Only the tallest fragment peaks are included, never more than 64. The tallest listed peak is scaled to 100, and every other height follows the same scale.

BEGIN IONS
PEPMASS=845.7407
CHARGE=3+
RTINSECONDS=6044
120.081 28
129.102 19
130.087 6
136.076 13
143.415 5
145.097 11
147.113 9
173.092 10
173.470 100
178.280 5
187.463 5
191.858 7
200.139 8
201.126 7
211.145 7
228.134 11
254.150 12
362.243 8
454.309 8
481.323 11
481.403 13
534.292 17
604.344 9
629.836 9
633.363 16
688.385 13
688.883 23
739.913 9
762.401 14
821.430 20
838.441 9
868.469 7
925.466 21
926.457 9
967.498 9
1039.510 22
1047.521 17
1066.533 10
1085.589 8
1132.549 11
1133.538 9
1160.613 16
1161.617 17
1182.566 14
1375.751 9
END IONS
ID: ATVEC[+58.0055]VKDQFGFINYEVGDSKK - highly likely, 90%
Calculated mass: 2534.1999 Da; Matched intensity: 35%; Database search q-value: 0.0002; Protein: Cold shock domain-containing protein E1 (CSDE1, O75534); Position in protein: 676-697; Protein's organism: Homo sapiens; Measured neutral mass: 2534.200 Da
Ions assigned: y_1+ = 147.113; y_3+ = 362.243; y_5+ = 534.292; y_6+ = 633.363; y_7+ = 762.401; y_8+ = 925.466; y_9+ = 1039.510; y_19++ = 1132.549; b_2+ = 173.092; y_1-H2O+ = 129.102; y_1-NH3+ = 130.087; b_3-H2O+ = 254.150; a_2+ = 145.097; imm F = 120.081; imm Y = 136.076

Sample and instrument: Material from Homo sapiens was analysed. Experimental condition: material: immortalized podocytes, streptavidin pulldown; treatment: BioID bait Cdc42; genotype: wild type. Proteolytic enzyme: trypsin. What were the spectra measured on? Orbitrap Fusion.